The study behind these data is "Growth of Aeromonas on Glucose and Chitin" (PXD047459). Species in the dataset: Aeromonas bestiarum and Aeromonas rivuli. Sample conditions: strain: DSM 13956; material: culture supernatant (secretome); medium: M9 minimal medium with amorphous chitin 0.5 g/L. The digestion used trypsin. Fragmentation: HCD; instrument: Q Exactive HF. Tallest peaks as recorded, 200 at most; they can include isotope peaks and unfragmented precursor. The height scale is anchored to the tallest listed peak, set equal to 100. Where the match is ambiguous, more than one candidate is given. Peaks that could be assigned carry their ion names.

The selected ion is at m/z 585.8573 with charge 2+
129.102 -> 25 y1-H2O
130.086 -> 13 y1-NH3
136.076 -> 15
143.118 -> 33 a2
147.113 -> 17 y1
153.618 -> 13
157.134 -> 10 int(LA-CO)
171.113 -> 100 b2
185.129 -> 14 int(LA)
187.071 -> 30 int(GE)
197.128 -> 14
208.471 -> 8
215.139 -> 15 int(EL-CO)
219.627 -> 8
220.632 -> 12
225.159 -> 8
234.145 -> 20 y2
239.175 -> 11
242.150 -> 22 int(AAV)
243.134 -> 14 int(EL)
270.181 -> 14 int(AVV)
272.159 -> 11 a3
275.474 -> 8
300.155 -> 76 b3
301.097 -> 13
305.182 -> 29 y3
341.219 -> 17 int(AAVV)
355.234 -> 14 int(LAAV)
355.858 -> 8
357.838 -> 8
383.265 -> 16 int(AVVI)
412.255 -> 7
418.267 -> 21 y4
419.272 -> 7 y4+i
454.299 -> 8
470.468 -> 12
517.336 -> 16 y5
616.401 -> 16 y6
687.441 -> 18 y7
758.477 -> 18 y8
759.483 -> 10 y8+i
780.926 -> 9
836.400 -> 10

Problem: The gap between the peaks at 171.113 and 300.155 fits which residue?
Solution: Gap of 129.042 observed, consistent with residue mass 129.043 for glutamate (E).

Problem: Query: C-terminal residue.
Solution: That is lysine (K).

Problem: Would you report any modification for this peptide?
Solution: Modifications to report: none.

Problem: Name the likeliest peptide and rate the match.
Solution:
#1 LGELAAVVIASK [high, 99%]

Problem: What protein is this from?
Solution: Large ribosomal subunit protein bL9 (rplI, A0A081LSG8, Aeromonas caviae), residues 72 to 83 (shared; other genes: 1).

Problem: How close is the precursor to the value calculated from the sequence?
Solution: The calculated value is m/z 585.8583, and the resulting error is -1.6 ppm.